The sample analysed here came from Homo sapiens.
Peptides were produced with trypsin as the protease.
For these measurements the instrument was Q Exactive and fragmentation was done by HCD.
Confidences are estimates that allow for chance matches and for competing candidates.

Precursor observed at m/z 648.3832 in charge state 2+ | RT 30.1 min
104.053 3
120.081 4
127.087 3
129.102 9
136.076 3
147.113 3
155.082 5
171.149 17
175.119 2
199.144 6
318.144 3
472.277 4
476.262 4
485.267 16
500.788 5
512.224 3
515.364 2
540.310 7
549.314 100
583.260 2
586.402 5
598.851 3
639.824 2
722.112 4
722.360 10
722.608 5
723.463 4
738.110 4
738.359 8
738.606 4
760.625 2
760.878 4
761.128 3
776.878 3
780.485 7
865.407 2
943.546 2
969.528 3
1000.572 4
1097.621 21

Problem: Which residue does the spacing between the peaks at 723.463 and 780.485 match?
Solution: The gap amounts to 57.022; the matching residue is glycine (G) at residue mass 57.021.

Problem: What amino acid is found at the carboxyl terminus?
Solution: Lysine, K.

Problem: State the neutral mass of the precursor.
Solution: 1294.752 Da [(m/z − 1.00728) × 2].

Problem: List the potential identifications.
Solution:
#1 VVPGYGHAVLRK (almost certain, 99%)

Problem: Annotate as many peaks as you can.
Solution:
- 127.087: internal-PG-CO
- 129.102: y1-H2O
- 136.076: immonium Y
- 147.113: y1
- 155.082: internal-PG
- 171.149: a2
- 199.144: b2
- 318.144: internal-PGY
- 472.277: y8(2+)
- 500.788: y9(2+)
- 512.224: internal-PGYGH
- 515.364: y4
- 549.314: y10(2+)
- 583.260: internal-PGYGHA
- 586.402: y5
- 598.851: y11(2+)
- 723.463: y6
- 780.485: y7
- 943.546: y8
- 1000.572: y9
- 1097.621: y10

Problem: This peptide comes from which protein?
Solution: Citrate synthase, mitochondrial (CS, O75390), residues 341 to 352.